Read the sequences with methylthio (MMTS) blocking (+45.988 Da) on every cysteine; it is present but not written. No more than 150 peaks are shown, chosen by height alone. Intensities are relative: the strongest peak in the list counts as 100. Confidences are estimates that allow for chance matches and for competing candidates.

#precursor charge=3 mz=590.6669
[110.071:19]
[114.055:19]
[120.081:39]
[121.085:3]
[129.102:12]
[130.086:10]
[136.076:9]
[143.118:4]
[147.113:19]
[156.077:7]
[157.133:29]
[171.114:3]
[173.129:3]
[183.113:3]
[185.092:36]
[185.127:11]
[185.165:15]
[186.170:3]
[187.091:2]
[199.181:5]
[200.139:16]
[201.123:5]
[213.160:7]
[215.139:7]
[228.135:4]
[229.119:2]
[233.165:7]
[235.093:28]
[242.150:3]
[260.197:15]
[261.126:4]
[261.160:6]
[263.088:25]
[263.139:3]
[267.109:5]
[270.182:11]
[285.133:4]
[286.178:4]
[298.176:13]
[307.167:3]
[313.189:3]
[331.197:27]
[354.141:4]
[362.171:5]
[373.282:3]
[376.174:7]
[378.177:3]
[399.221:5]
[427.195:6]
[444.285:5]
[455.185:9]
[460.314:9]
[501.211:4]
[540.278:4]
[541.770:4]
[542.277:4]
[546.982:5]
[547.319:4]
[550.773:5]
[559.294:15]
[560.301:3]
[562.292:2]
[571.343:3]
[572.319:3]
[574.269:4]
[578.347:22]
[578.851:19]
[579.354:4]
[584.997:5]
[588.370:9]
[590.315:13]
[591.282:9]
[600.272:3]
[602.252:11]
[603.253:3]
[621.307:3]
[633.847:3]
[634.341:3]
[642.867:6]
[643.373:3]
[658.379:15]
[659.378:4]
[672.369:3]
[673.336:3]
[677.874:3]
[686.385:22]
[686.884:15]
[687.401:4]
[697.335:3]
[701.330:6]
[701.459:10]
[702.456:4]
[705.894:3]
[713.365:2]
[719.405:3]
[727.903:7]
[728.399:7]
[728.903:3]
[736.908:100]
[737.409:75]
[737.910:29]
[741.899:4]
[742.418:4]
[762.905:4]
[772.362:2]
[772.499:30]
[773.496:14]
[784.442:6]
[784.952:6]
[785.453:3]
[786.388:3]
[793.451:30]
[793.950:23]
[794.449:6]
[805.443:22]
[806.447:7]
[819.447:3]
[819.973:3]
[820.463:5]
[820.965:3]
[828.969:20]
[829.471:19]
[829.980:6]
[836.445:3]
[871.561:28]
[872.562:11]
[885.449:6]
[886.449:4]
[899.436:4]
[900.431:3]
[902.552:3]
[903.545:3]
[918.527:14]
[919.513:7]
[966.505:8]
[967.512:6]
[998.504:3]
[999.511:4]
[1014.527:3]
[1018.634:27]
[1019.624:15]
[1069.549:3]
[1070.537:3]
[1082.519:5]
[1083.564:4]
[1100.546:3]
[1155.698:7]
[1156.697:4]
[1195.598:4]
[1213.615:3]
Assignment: (+42.01)-AALTSEHFVALQSLLK 99%
PTMs: acetylation on the N-terminus | Elemental formula: C81H132N20O24 | Calculated monoisotopic mass: 1768.9723 Da | Mass error: +3.7 ppm | Intensity explained: 65% | Cleavages seen: 15 of 15 | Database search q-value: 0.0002 | Source protein: COMM domain containing 9 (Commd9, A0ABK0LAQ1) | Location: 2-17 | Protein's organism: Rattus norvegicus | Neutral mass: 1768.979 Da | Residues whose order the peaks leave open: none
Peak assignments: 147.113 -> y1 +K, 260.197 -> y2 +L, 373.282 -> y3 +L, 460.314 -> y4 +S, 588.370 -> y5 +Q, 701.459 -> y6 +L, 772.499 -> y7 +A, 871.561 -> y8 +V, 1018.634 -> y9 +F, 1155.698 -> y10 +H, 578.347 -> y10^2, 642.867 -> y11^2 +E, 686.385 -> y12^2 +S, 736.908 -> y13^2 +T, 793.451 -> y14^2 +L, 828.969 -> y15^2 +A, 114.055 -> b1 +(+42.01)-A, 185.092 -> b2 +A, 298.176 -> b3 +L, 399.221 -> b4 +T, 899.436 -> b8, 998.504 -> b9 +V, 1069.549 -> b10 +A, 129.102 -> y1-H2O, 130.086 -> y1-NH3, 571.343 -> y5-NH3, 286.178 -> y5-NH3^2, 677.874 -> y12-NH3^2, 727.903 -> y13-H2O^2, 728.399 -> y13-NH3^2, 784.442 -> y14-H2O^2, 819.973 -> y15-H2O^2, 820.463 -> y15-NH3^2, 270.182 -> a3, 584.997 -> prec-NH3^3, 143.118 -> int. VA-CO, 157.133 -> int. AL-CO, 171.114 -> int. VA, 173.129 -> int. SL-CO, 183.113 -> int. SL-H2O, 185.127 -> int. AL, 201.123 -> int. SL, 215.139 -> int. LT, 242.150 -> int. LQ, 267.109 -> int. EH, 285.133 -> int. HF, 313.189 -> int. ALQ, 354.141 -> int. SEH, 455.185 -> int. TSEH, 501.211 -> int. SEHF, 110.071 -> imm. H, 120.081 -> imm. F, 121.085 -> imm. F M+1, 578.851 -> y10^2 M+1, 579.354 -> y10^2 M+2, 643.373 -> y11^2 M+1, 686.884 -> y12^2 M+1, 702.456 -> y6 M+1, 728.903 -> y13-NH3^2 M+1, 737.409 -> y13^2 M+1, 737.910 -> y13^2 M+2, 773.496 -> y7 M+1, 793.950 -> y14^2 M+1, 794.449 -> y14^2 M+2, 820.965 -> y15-NH3^2 M+1, 829.471 -> y15^2 M+1, 829.980 -> y15^2 M+2, 872.562 -> y8 M+1, 1156.697 -> y10 M+1

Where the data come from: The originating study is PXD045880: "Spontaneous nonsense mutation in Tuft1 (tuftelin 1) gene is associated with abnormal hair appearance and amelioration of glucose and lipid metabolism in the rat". Sample source (organism): Rattus norvegicus. Experimental condition: strain: BXH6 recombinant inbred; material: liver; genotype: wild type. Enzymatic digestion was performed using trypsin. The fragmentation method was HCD, and the measurements were made on Orbitrap Exploris 480.